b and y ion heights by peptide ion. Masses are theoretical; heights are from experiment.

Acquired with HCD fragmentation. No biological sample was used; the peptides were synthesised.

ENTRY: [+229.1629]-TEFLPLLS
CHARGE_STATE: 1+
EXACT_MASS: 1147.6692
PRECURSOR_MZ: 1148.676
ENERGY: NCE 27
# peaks
m/z=331.218, I=2 "b1"
m/z=429.271, I=3 "y4"
m/z=460.260, I=10 "b2"
m/z=542.355, I=2 "y5"
m/z=607.329, I=31 "b3"
m/z=720.413, I=100 "b4"
m/z=817.466, I=4 "b5"
m/z=930.550, I=20 "b6"
m/z=1043.634, I=31 "b7"
END

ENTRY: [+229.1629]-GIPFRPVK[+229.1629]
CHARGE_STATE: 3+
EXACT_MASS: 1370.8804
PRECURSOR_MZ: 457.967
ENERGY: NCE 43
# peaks
m/z=286.702, I=5 "y3²⁺"
m/z=287.192, I=38 "b1"
m/z=364.753, I=1 "y4²⁺"
m/z=376.276, I=44 "y1"
m/z=400.276, I=100 "b2"
m/z=400.753, I=10 "b5²⁺"
m/z=438.287, I=3 "y5²⁺"
m/z=449.279, I=1 "b6²⁺"
m/z=475.344, I=19 "y2"
m/z=486.813, I=11 "y6²⁺"
m/z=497.328, I=3 "b3"
m/z=498.813, I=2 "b7²⁺"
m/z=543.355, I=1 "y7²⁺"
m/z=572.397, I=46 "y3"
m/z=644.397, I=9 "b4"
m/z=972.619, I=2 "y6"
END

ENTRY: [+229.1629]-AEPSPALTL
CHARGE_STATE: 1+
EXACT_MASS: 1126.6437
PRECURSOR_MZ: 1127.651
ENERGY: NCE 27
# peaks
m/z=301.207, I=12 "b1"
m/z=430.250, I=100 "b2"
m/z=514.324, I=25 "y5"
m/z=527.303, I=8 "b3"
m/z=614.335, I=69 "b4"
m/z=698.408, I=51 "y7"
m/z=782.425, I=41 "b6"
m/z=827.451, I=13 "y8"
m/z=895.509, I=69 "b7"
m/z=996.556, I=43 "b8"
END

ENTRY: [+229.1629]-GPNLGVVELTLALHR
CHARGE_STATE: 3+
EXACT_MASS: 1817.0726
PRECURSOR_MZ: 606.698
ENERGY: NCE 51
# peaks
m/z=175.119, I=43 "y1"
m/z=287.192, I=22 "b1"
m/z=312.178, I=9 "y2"
m/z=384.244, I=3 "b2"
m/z=425.262, I=7 "y3"
m/z=496.299, I=16 "y4"
m/z=498.287, I=86 "b3"
m/z=609.383, I=8 "y5"
m/z=611.371, I=29 "b4"
m/z=668.393, I=100 "b5"
m/z=710.431, I=12 "y6"
m/z=767.461, I=29 "b6"
m/z=823.515, I=7 "y7"
m/z=866.530, I=5 "b7"
m/z=952.557, I=5 "y8"
m/z=995.572, I=2 "b8"
m/z=1051.626, I=2 "y9"
END

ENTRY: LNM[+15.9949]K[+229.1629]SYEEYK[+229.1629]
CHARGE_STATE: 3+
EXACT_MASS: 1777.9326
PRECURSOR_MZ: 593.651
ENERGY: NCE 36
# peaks
m/z=228.134, I=21 "b2"
m/z=270.173, I=4 "y2²⁺"
m/z=366.717, I=8 "b4²⁺"
m/z=375.170, I=5 "b3"
m/z=376.276, I=59 "y1"
m/z=410.233, I=3 "b5²⁺"
m/z=539.339, I=80 "y2"
m/z=668.382, I=74 "y3"
m/z=702.892, I=25 "y7²⁺"
m/z=732.428, I=3 "b4"
m/z=776.410, I=10 "y8²⁺"
m/z=797.424, I=100 "y4"
m/z=819.460, I=4 "b5"
m/z=833.432, I=5 "y9²⁺"
m/z=960.488, I=26 "y5"
m/z=982.523, I=2 "b6"
m/z=1047.520, I=22 "y6"
END

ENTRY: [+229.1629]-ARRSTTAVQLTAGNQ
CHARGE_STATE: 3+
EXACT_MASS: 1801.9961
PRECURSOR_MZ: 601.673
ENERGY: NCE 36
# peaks
m/z=147.076, I=67 "y1"
m/z=261.119, I=22 "y2"
m/z=301.207, I=2 "b1"
m/z=318.141, I=5 "y3"
m/z=389.178, I=4 "y4"
m/z=487.291, I=7 "b7²⁺"
m/z=536.825, I=20 "b8²⁺"
m/z=600.854, I=100 "b9²⁺"
m/z=657.396, I=48 "b10²⁺"
m/z=707.920, I=69 "b11²⁺"
m/z=743.439, I=36 "b12²⁺"
m/z=771.949, I=75 "b13²⁺"
m/z=828.971, I=77 "b14²⁺"
END

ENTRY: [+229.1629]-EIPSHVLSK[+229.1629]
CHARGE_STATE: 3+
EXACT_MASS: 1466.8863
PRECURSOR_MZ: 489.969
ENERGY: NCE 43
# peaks
m/z=359.213, I=55 "b1"
m/z=376.276, I=25 "y1"
m/z=397.224, I=11 "b5²⁺"
m/z=463.308, I=62 "y2"
m/z=472.297, I=89 "b2"
m/z=569.350, I=17 "b3"
m/z=576.392, I=66 "y3"
m/z=656.382, I=100 "b4"
m/z=675.460, I=21 "y4"
m/z=793.441, I=5 "b5"
END

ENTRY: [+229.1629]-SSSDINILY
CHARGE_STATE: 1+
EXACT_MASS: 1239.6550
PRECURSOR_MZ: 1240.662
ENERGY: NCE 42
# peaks
m/z=317.202, I=11 "b1"
m/z=404.234, I=7 "b2"
m/z=491.266, I=8 "b3"
m/z=606.293, I=100 "b4"
m/z=719.377, I=10 "b5"
m/z=833.420, I=17 "b6"
END

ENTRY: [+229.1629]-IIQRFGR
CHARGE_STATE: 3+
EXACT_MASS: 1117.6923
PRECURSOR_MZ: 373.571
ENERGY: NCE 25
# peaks
m/z=175.119, I=35 "y1"
m/z=190.108, I=5 "y3²⁺"
m/z=232.140, I=31 "y2"
m/z=268.159, I=4 "y4²⁺"
m/z=332.188, I=6 "y5²⁺"
m/z=343.254, I=100 "b1"
m/z=370.753, I=25 "b4²⁺"
m/z=379.209, I=58 "y3"
END

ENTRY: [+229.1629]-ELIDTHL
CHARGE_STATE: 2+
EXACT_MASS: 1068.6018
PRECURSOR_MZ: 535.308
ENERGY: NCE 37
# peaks
m/z=269.161, I=18 "y2"
m/z=359.213, I=15 "b1"
m/z=370.208, I=8 "y3"
m/z=469.761, I=4 "b6²⁺"
m/z=472.297, I=22 "b2"
m/z=585.381, I=18 "b3"
m/z=700.408, I=100 "b4"
m/z=801.456, I=46 "b5"
END

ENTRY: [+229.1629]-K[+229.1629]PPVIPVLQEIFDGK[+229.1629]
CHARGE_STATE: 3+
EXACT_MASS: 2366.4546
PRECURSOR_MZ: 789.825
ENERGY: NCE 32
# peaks
m/z=294.218, I=3 "b1²⁺"
m/z=342.744, I=1 "b2²⁺"
m/z=348.200, I=1 "y4²⁺"
m/z=376.276, I=5 "y1"
m/z=433.297, I=50 "y2"
m/z=440.805, I=39 "b4²⁺"
m/z=497.347, I=100 "b5²⁺"
m/z=533.293, I=1 "y7²⁺"
m/z=545.873, I=12 "b6²⁺"
m/z=548.324, I=33 "y3"
m/z=587.428, I=39 "b1"
m/z=589.835, I=1 "y8²⁺"
m/z=595.407, I=66 "b7²⁺"
m/z=651.949, I=45 "b8²⁺"
m/z=684.481, I=1 "b2"
m/z=687.895, I=15 "y10²⁺"
m/z=695.393, I=71 "y4"
m/z=715.979, I=35 "b9²⁺"
m/z=744.437, I=2 "y11²⁺"
m/z=808.477, I=34 "y5"
m/z=837.042, I=16 "b11²⁺"
m/z=880.602, I=13 "b4"
m/z=891.024, I=7 "y14²⁺"
m/z=910.576, I=3 "b12²⁺"
m/z=937.519, I=27 "y6"
m/z=968.090, I=6 "b13²⁺"
m/z=993.686, I=42 "b5"
m/z=1065.578, I=18 "y7"
m/z=1178.662, I=12 "y8"
m/z=1189.807, I=8 "b7"
m/z=1277.730, I=3 "y9"
m/z=1302.891, I=6 "b8"
m/z=1374.783, I=17 "y10"
m/z=1487.867, I=1 "y11"
m/z=1559.993, I=1 "b10"
END

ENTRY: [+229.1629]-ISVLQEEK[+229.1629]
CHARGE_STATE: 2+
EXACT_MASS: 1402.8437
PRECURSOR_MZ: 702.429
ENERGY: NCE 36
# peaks
m/z=343.254, I=84 "b1"
m/z=376.276, I=67 "y1"
m/z=430.286, I=93 "b2"
m/z=505.318, I=55 "y2"
m/z=529.355, I=78 "b3"
m/z=634.361, I=49 "y3"
m/z=642.439, I=63 "b4"
m/z=762.419, I=55 "y4"
m/z=770.497, I=42 "b5"
m/z=875.504, I=77 "y5"
m/z=899.540, I=37 "b6"
m/z=974.572, I=26 "y6"
m/z=1028.583, I=28 "b7"
m/z=1061.604, I=100 "y7"
END

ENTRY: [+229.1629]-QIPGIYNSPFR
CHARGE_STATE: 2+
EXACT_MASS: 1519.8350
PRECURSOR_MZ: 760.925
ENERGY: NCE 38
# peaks
m/z=175.119, I=12 "y1"
m/z=358.229, I=100 "b1"
m/z=419.240, I=7 "y3"
m/z=471.313, I=34 "b2"
m/z=506.272, I=4 "y4"
m/z=620.315, I=3 "y5"
m/z=625.387, I=6 "b4"
m/z=738.471, I=8 "b5"
m/z=783.378, I=3 "y6"
m/z=901.534, I=2 "b6"
m/z=953.484, I=2 "y8"
m/z=1015.577, I=2 "b7"
m/z=1050.537, I=27 "y9"
m/z=1102.609, I=1 "b8"
m/z=1163.621, I=5 "y10"
END